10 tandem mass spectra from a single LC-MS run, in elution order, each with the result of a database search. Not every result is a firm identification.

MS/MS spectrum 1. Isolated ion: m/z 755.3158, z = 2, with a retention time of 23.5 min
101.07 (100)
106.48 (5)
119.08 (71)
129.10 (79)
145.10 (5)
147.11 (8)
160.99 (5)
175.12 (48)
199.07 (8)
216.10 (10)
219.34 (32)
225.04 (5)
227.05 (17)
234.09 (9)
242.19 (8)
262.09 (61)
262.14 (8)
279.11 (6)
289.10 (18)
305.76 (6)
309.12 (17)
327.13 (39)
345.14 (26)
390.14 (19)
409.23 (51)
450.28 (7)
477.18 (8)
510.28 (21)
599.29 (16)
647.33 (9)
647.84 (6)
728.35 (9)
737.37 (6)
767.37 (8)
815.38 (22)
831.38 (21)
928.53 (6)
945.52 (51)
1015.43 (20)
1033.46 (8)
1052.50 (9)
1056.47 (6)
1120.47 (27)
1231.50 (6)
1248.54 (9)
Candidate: TC[Carbamidomethyl]QSW[Dioxidation]SSMTPHR
Conf.: 90%
Molecular formula: C60H92N20O22S2
Intensity explained: 45%
Source protein: Apolipoprotein(a) (LPA, P08519)
Position in protein: 1636-1647
Protein's organism: Homo sapiens
Fragment matches: immonium Q = 101.07 | y1 = 175.12 | a2 = 234.09 | b2 = 262.09 | b3 = 390.14 | y3 = 409.23 | b4 = 477.18 | y4 = 510.28 | y6 = 728.35 | y7 = 815.38 | y8-H2O = 1015.43 | y8 = 1033.46 | y9 = 1120.47 | y10-NH3 = 1231.50 | y10 = 1248.54

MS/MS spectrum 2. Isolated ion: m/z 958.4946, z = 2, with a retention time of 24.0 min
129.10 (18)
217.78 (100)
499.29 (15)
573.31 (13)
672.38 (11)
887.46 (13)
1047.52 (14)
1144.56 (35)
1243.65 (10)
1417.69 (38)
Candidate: AKDALSSVQESQVAQQAR
Conf.: 90%
Molecular formula: C78H134N26O30
Intensity explained: 51%
Source protein: Apolipoprotein C-III (APOC3, P02656)
Position in protein: 43-60
Protein's organism: Homo sapiens
Fragment matches: b5 = 499.29 | y5 = 573.31 | y6 = 672.38 | y8 = 887.46 | y10 = 1144.56 | y11 = 1243.65 | y13 = 1417.69

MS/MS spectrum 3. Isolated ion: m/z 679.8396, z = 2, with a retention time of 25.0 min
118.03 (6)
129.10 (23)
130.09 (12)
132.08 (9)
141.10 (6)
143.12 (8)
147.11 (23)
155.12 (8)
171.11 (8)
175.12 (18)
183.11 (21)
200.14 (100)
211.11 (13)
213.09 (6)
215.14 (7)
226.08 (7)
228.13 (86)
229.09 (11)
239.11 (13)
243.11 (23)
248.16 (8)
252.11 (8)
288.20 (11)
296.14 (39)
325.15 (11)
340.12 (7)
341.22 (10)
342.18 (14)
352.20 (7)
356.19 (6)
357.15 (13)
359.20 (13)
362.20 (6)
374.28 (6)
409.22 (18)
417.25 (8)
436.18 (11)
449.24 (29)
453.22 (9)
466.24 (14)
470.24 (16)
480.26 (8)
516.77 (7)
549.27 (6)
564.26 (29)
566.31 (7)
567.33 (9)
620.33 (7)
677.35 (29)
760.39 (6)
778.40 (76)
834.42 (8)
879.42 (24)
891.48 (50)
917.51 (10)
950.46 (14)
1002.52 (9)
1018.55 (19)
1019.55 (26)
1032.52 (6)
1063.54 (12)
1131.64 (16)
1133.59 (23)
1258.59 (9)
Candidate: TH[Carbamidomethyl]LAPYSDELR
Conf.: 30%
Alternative assignments: [Carbamidomethyl]-THLAPYSDELR [5%]; none of these [65%]
Too few site-determining ions to place the modification firmly.
Fragment matches (first sequence): y1 = 175.12 | y2 = 288.20 | b2 = 296.14 | b3 = 409.22 | y3 = 417.25 | b4 = 480.26 | y7 = 879.42 | y8 = 950.46 | y9 = 1063.54

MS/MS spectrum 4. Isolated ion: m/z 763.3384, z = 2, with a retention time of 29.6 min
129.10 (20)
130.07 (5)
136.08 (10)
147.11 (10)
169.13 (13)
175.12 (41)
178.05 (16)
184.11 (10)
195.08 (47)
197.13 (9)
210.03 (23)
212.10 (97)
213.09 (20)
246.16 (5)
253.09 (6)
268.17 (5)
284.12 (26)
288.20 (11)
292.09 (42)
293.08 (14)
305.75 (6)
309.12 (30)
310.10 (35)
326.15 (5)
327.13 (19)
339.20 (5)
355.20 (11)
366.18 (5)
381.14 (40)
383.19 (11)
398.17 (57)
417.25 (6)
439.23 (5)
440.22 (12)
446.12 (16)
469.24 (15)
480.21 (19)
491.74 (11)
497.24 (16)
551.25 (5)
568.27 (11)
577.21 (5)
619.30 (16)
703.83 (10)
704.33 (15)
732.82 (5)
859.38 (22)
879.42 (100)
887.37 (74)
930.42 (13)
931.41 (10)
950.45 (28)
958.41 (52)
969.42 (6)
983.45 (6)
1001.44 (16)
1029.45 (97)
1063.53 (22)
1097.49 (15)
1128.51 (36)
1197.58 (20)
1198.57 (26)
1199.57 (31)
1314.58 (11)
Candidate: NPDAVAAPYC[Carbamidomethyl]YT[Formyl]R
Conf.: 50%
Alternative assignments: none of these [50%]
Fragment matches: immonium Y = 136.08 | y1 = 175.12 | a2 = 184.11 | b2-NH3 = 195.08 | b2 = 212.10 | internal PD = 213.09 | internal PDA = 284.12 | b3-H2O = 309.12 | b3-NH3 = 310.10 | b3 = 327.13 | internal VAAP = 339.20 | b4-NH3 = 381.14 | internal PDAV = 383.19 | b4 = 398.17 | a5 = 469.24 | b5-NH3 = 480.21 | b5 = 497.24 | b6-NH3 = 551.25 | b6 = 568.27 | y6 = 887.37 | y7 = 958.41 | y8 = 1029.45 | y9 = 1128.51 | y11 = 1314.58

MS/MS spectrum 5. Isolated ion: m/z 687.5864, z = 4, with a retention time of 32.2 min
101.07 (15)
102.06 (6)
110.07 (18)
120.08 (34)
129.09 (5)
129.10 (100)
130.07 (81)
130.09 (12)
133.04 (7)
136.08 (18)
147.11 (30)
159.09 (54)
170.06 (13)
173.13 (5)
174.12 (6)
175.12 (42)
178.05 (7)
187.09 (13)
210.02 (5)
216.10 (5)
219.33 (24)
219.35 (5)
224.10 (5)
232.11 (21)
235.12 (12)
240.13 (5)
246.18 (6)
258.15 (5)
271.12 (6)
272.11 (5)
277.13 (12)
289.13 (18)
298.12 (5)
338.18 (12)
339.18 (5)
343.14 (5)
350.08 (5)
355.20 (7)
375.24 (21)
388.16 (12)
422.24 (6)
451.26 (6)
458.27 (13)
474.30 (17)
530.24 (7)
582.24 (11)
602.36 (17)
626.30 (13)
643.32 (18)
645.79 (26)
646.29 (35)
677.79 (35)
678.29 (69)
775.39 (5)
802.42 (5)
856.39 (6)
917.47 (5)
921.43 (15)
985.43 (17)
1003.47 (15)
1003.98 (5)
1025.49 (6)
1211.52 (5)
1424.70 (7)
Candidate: KC[Carbamidomethyl]PGSIVGGC[Carbamidomethyl]VAHPHSWPW[Dioxidation]QVSLR
Conf.: 35%
Alternative assignments: none of these [65%]
Fragment matches: immonium Q = 101.07 | immonium H = 110.07 | immonium C(cam) = 133.04 | immonium W = 159.09 | y1 = 175.12 | internal GSI-H2O = 240.13 | internal GSI = 258.15 | b2-H2O = 271.12 | b2-NH3 = 272.11 | b2 = 289.13 | internal PGSI = 355.20 | y3 = 375.24 | y4 = 474.30 | b5 = 530.24 | y5 = 602.36 | b6-NH3 = 626.30 | b6 = 643.32 | y6-H2O = 802.42 | y7 = 917.47 | y17++ = 1003.47 | y11 = 1424.70

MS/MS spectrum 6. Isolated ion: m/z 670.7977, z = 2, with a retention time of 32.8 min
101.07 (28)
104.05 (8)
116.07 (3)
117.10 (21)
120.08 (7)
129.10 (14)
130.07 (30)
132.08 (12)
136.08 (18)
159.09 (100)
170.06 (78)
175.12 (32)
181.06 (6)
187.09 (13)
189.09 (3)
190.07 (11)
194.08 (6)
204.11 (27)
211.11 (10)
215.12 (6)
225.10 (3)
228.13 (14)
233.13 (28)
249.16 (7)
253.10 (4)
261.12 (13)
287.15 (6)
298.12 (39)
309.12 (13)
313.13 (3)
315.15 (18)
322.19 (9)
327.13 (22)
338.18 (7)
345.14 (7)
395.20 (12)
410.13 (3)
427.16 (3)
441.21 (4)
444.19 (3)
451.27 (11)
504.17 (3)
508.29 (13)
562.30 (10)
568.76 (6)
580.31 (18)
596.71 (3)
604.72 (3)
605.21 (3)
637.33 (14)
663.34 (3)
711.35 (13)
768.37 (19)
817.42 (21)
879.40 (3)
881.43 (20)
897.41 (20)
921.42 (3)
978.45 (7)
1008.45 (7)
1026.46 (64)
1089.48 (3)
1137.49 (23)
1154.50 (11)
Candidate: WQEE[Carbamidomethyl]MELYR
Conf.: 60%
Alternative assignments: WQEEM[Carbamidomethyl]ELYR [5%]; WQEEME[Carbamidomethyl]LYR [5%]; none of these [30%]
Too few site-determining ions to place the modification firmly.
Fragment matches (first sequence): immonium Q = 101.07 | immonium M = 104.05 | immonium Y = 136.08 | immonium W = 159.09 | y1 = 175.12 | a2 = 287.15 | b2-NH3 = 298.12 | b2 = 315.15 | y2 = 338.18 | b3-NH3 = 427.16 | b3 = 444.19 | y3 = 451.27 | y4-H2O = 562.30 | y8-H2O++ = 568.76 | y4 = 580.31 | y5 = 711.35 | y6-H2O = 879.40 | y6 = 897.41 | y7-H2O = 1008.45 | y7 = 1026.46 | y8-NH3 = 1137.49 | y8 = 1154.50

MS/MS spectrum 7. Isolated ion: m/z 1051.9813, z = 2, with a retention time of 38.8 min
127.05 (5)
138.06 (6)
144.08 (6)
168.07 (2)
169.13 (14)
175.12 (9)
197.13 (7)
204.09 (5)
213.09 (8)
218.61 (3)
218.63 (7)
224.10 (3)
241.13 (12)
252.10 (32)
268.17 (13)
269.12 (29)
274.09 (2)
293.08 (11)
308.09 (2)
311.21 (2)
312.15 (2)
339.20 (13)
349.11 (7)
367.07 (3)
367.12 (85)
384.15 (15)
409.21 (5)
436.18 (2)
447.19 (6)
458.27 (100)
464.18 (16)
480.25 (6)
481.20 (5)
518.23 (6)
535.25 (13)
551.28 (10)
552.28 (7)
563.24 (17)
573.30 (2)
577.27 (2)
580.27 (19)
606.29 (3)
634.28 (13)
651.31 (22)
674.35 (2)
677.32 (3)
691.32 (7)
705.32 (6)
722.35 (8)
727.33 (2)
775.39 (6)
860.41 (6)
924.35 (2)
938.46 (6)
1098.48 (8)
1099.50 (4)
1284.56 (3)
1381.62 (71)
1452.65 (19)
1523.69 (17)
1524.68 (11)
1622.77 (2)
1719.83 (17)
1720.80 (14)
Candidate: unassigned

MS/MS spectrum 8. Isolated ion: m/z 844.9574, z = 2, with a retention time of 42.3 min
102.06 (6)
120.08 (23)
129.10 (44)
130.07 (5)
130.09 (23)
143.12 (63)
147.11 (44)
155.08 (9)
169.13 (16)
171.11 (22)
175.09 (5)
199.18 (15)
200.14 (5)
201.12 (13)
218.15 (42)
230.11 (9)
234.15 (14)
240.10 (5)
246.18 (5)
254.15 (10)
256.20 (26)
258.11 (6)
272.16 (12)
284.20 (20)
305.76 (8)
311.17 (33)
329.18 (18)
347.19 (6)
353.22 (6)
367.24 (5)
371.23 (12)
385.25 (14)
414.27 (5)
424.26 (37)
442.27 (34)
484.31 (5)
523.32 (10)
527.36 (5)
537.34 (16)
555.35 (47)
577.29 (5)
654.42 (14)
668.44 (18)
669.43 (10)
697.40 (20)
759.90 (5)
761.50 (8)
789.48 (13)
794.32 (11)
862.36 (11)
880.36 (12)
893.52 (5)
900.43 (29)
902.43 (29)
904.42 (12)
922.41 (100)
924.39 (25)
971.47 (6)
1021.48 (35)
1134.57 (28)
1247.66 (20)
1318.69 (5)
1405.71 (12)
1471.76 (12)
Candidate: GIISALLVPPETEEAK with a sodium ion in place of a proton (+21.982 Da); the site is not settled
Conf.: 90%
Source protein: Apolipoprotein B-100 (APOB, P04114)
Position in protein: 159-174
Protein's organism: Homo sapiens
Fragment matches: immonium E = 102.06 | y1-H2O = 129.10 | y1-NH3 = 130.09 | a2 = 143.12 | y1 = 147.11 | b2 = 171.11 | y2-H2O = 200.14 | y2-NH3 = 201.12 | y2 = 218.15 | internal ISA-H2O = 254.15 | a3 = 256.20 | internal ISA = 272.16 | b3 = 284.20 | y3-H2O = 329.18 | y3 = 347.19 | b4-H2O = 353.22 | b4 = 371.23 | internal IISA = 385.25 | a5 = 414.27 | b5-H2O = 424.26 | b5 = 442.27 | b6-H2O = 537.34 | b6 = 555.35 | y5 = 577.29 | b7 = 668.44 | y14++ = 759.90 | y8-H2O = 904.42 | y8 = 922.41 | y9 = 1021.48 | y10 = 1134.57 | y11 = 1247.66 | y12 = 1318.69 | y13 = 1405.71 | b14 = 1471.76

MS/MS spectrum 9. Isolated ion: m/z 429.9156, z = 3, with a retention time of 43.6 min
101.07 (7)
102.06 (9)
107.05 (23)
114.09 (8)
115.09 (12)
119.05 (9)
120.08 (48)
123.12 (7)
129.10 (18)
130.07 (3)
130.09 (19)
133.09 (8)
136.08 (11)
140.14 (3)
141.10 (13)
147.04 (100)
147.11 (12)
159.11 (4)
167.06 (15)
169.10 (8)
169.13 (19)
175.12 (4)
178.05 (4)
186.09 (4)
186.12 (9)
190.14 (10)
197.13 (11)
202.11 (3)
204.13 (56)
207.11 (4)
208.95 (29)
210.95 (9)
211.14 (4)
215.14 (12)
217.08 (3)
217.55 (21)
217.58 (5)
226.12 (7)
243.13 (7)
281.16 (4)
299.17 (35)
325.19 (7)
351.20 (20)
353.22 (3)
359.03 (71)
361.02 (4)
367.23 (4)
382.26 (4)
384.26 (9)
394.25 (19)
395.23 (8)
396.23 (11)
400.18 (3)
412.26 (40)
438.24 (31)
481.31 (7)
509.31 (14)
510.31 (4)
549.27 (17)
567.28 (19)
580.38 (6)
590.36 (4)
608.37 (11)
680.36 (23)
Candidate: unknown

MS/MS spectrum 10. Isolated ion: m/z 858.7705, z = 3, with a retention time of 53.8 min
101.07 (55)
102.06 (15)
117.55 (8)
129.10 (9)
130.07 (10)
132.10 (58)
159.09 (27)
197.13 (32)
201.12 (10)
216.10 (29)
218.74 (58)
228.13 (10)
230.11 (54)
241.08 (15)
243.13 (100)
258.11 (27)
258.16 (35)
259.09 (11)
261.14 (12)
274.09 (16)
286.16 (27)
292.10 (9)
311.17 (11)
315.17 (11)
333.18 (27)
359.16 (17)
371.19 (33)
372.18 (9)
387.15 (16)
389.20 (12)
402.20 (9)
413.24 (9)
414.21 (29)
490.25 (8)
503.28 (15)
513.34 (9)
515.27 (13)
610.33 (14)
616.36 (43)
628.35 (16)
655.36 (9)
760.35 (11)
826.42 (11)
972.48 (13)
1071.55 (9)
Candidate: WVQTLSEQVQEELLSSQVTQEL
Conf.: 90%
Molecular formula: C112H180N28O41
Intensity explained: 72%
Source protein: Apolipoprotein E (APOE, P02649)
Position in protein: 57-78
Protein's organism: Homo sapiens
Fragment matches: immonium Q = 101.07 | immonium E = 102.06 | y1 = 132.10 | immonium W = 159.09 | internal LS = 201.12 | internal SQ = 216.10 | internal VQ = 228.13 | internal QT = 230.11 | internal EE-H2O = 241.08 | y2-H2O = 243.13 | internal EQ = 258.11 | a2 = 258.16 | internal EE = 259.09 | y2 = 261.14 | b2 = 286.16 | internal SQV = 315.17 | internal TQE = 359.16 | y3-H2O = 371.19 | y3-NH3 = 372.18 | internal QEE = 387.15 | y3 = 389.20 | internal SSQV = 402.20 | b3 = 414.21 | y4 = 490.25 | b4 = 515.27 | b5-H2O = 610.33 | b5 = 628.35 | b7-H2O = 826.42 | b8 = 972.48 | b9 = 1071.55

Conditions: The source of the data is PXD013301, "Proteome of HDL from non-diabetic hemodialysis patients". The sample originates from Homo sapiens. Conditions of this sample: material: HDL from plasma; clinical group: hemodialysis, non-diabetic. Digestion enzyme: trypsin. Recorded on Q Exactive.